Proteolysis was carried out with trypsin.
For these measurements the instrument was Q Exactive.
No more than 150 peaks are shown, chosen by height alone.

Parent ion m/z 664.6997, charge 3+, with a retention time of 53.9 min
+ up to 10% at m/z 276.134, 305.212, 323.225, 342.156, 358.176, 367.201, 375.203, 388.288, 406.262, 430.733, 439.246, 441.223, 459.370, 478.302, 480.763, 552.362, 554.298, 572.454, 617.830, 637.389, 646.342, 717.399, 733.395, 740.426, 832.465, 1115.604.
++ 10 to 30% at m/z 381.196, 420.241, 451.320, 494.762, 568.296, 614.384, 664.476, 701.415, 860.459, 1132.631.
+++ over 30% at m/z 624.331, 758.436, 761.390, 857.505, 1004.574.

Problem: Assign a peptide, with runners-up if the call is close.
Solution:
* (+304.21)-DFGHVQFVGSYK(+304.21) [0.99]

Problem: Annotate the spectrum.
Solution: internal QF 276.134 | tag ion 305.212 | internal FGH 342.156 | internal VQF 375.203 | b4++ 381.196 | b1 420.241 | b5++ 430.733 | internal FGHV 441.223 | y1 451.320 | b6++ 494.762 | b7++ 568.296 | y2 614.384 | b8++ 617.830 | b3 624.331 | b9++ 646.342 | y3 701.415 | a4 733.395 | y4-H2O 740.426 | y4 758.436 | b4 761.390 | a5 832.465 | y5 857.505 | b5 860.459 | y6 1004.574 | y7-NH3 1115.604 | y7 1132.631

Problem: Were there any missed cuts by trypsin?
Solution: Zero.

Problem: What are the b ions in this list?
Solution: b1, b3, b4, b5, b6, b7, b8 and b9.

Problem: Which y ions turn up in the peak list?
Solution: y1, y2, y3, y4, y5, y6 and y7.

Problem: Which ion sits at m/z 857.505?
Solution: The ion observed at m/z 857.505 is y5. It represents the last 5 residues (VGSYK), charge 1+.